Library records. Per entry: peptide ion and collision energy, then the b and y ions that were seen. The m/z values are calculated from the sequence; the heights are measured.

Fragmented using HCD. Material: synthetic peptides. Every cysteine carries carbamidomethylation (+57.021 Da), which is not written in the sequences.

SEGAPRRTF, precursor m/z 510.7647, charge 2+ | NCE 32
166.09 : 3 "y1+"
217.08 : 31 "b2+"
274.10 : 31 "b3+"
338.70 : 6 "y5++"
345.14 : 9 "b4+"
374.22 : 3 "y6++"
377.70 : 14 "b7++"
402.73 : 100 "y7++"
423.24 : 6 "y3+"
428.23 : 9 "b8++"
676.39 : 3 "y5+"
804.45 : 3 "y7+"

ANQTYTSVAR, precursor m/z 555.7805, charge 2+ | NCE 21
175.12 : 12 "y1+"
186.09 : 40 "b2+"
246.16 : 15 "y2+"
314.15 : 33 "b3+"
345.22 : 13 "y3+"
415.19 : 29 "b4+"
432.26 : 25 "y4+"
463.24 : 62 "y8++"
520.26 : 17 "y9++"
533.30 : 65 "y5+"
578.26 : 10 "b5+"
696.37 : 88 "y6+"
797.42 : 100 "y7+"
925.47 : 33 "y8+"

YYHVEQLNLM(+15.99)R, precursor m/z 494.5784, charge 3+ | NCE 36
175.12 : 29 "y1+"
218.12 : 3 "y3++"
322.15 : 16 "y2+"
346.66 : 8 "b5++"
435.24 : 32 "y3+"
464.19 : 100 "b3+"
549.28 : 46 "y4+"
563.26 : 26 "b4+"
662.37 : 9 "y5+"
692.30 : 34 "b5+"
820.36 : 24 "b6+"
919.47 : 2 "y7+"
933.45 : 2 "b7+"

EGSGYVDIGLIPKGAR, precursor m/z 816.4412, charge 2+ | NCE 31
175.12 : 5 "y1+"
187.07 : 2 "b2+"
246.16 : 2 "y2+"
274.10 : 1 "b3+"
303.18 : 8 "y3+"
331.12 : 5 "b4+"
406.26 : 1 "y8++"
431.27 : 2 "y4+"
462.80 : 5 "y9++"
494.19 : 11 "b5+"
520.32 : 3 "y10++"
528.33 : 99 "y5+"
569.85 : 6 "y11++"
593.26 : 6 "b6+"
641.41 : 25 "y6+"
651.38 : 3 "y12++"
679.89 : 4 "y13++"
693.87 : 1 "b14++"
708.28 : 9 "b7+"
723.41 : 4 "y14++"
751.92 : 4 "y15++"
754.49 : 14 "y7+"
811.51 : 100 "y8+"
821.37 : 4 "b8+"
878.39 : 3 "b9+"
924.60 : 43 "y9+"
991.47 : 6 "b10+"
1039.63 : 77 "y10+"
1104.56 : 2 "b11+"
1138.69 : 41 "y11+"
1301.76 : 5 "y12+"
1358.78 : 3 "y13+"

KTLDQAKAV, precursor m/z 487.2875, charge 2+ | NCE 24
118.09 : 4 "y1+"
189.12 : 41 "y2+"
230.15 : 10 "b2+"
317.22 : 6 "y3+"
343.23 : 4 "b3+"
388.26 : 4 "y4+"
393.23 : 14 "b7++"
428.75 : 100 "b8++"
458.26 : 28 "b4+"
516.31 : 16 "y5+"
586.32 : 6 "b5+"
631.34 : 11 "y6+"
657.36 : 35 "b6+"
744.43 : 25 "y7+"
785.45 : 52 "b7+"
845.47 : 53 "y8+"

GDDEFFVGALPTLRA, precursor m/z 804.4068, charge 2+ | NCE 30
173.06 : 2 "b2+"
246.16 : 3 "y2+"
288.08 : 8 "b3+"
359.24 : 1 "y3+"
417.13 : 9 "b4+"
460.29 : 2 "y4+"
557.34 : 48 "y5+"
564.19 : 10 "b5+"
670.42 : 17 "y6+"
711.26 : 8 "b6+"
741.46 : 13 "y7+"
798.48 : 100 "y8+"
810.33 : 4 "b7+"
897.55 : 47 "y9+"
938.39 : 2 "b9+"
1044.62 : 35 "y10+"
1191.69 : 10 "y11+"